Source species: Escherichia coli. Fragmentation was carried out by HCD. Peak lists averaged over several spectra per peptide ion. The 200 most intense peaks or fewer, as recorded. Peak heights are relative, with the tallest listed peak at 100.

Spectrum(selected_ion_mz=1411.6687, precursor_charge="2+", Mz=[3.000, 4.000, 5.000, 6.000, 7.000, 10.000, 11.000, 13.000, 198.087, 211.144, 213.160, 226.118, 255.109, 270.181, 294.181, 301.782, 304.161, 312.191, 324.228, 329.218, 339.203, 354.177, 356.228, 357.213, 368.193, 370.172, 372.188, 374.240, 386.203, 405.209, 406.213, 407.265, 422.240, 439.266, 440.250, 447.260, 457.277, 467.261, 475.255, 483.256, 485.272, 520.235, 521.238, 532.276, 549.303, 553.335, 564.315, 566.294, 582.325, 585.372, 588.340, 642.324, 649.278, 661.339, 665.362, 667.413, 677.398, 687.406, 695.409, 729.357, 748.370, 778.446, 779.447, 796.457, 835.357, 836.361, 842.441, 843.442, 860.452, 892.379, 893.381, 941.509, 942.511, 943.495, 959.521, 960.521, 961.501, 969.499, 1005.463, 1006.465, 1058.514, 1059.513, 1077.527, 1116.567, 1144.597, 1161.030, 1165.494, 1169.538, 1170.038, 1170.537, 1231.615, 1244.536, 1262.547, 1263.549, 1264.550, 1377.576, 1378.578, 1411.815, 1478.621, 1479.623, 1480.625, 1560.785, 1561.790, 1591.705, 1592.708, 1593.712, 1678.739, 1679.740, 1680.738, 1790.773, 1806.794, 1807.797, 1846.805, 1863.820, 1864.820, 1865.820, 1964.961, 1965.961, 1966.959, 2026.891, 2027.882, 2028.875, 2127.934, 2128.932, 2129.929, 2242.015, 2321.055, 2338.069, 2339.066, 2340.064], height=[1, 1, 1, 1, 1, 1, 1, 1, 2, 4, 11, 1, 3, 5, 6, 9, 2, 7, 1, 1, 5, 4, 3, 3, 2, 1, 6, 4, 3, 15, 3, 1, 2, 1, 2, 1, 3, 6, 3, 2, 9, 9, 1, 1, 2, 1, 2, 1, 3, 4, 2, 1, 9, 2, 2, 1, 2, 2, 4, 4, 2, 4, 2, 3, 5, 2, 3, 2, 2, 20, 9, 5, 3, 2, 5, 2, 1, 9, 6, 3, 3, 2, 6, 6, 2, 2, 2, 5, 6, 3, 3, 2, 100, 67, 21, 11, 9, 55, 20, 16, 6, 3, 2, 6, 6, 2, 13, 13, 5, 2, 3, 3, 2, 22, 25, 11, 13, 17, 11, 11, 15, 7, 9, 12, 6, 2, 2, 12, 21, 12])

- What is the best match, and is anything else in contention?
  IVGSQPLTYGQSITDPC[+57.0215]LGWEDTER
How sure: very strong, 99%
Could also be: none close

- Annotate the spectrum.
  - 304.161: y2
- 405.209: y3
- 520.235: y4
- 649.278: y5
- 835.357: y6
- 892.379: y7
- 1005.463: y8
- 1165.494: y9
- 1262.547: y10
- 1377.576: y11
- 1478.621: y12
- 1591.705: y13
- 1678.739: y14
- 1806.794: y15
- 1863.820: y16
- 2026.891: y17
- 2127.934: y18
- 2338.069: y20
- 1169.538: y20(2+)
- 213.160: b2
- 270.181: b3
- 357.213: b4
- 485.272: b5
- 582.325: b6
- 695.409: b7
- 796.457: b8
- 959.521: b9
- 1144.597: b11
- 1560.785: b15
- 1244.536: y10-H2O
- 1846.805: y16-NH3
- 2321.055: y20-NH3
- 1161.030: y20-NH3(2+)
- 339.203: b4-H2O
- 467.261: b5-H2O
- 564.315: b6-H2O
- 677.398: b7-H2O
- 778.446: b8-H2O
- 941.509: b9-H2O
- 329.218: a4
- 457.277: a5
- 667.413: a7
- 211.144: PL internal
- 226.118: QP internal
- 294.181: PLT-H2O internal
- 312.191: PLT internal
- 370.172: GSQP internal
- 372.188: VGSQ internal
- 386.203: GQSI internal
- 440.250: QPLT internal
- 475.255: PLTY internal
- 532.276: PLTYG internal
- 406.213: y3 M+1
- 521.238: y4 M+1
- 779.447: b8-H2O M+1
- 836.361: y6 M+1
- 893.381: y7 M+1
- 942.511: b9-H2O M+1
- 960.521: b9 M+1
- 1006.465: y8 M+1
- 1170.038: y20(2+) M+1
- 1170.537: y20(2+) M+2
- 1263.549: y10 M+1
- 1264.550: y10 M+2
- 1378.578: y11 M+1
- 1479.623: y12 M+1
- 1480.625: y12 M+2
- 1561.790: b15 M+1
- 1592.708: y13 M+1
- 1593.712: y13 M+2
- 1679.740: y14 M+1
- 1680.738: y14 M+2
- 1807.797: y15 M+1
- 1864.820: y16 M+1
- 1865.820: y16 M+2
- 2027.882: y17 M+1
- 2028.875: y17 M+2
- 2128.932: y18 M+1
- 2129.929: y18 M+2
- 2339.066: y20 M+1
- 2340.064: y20 M+2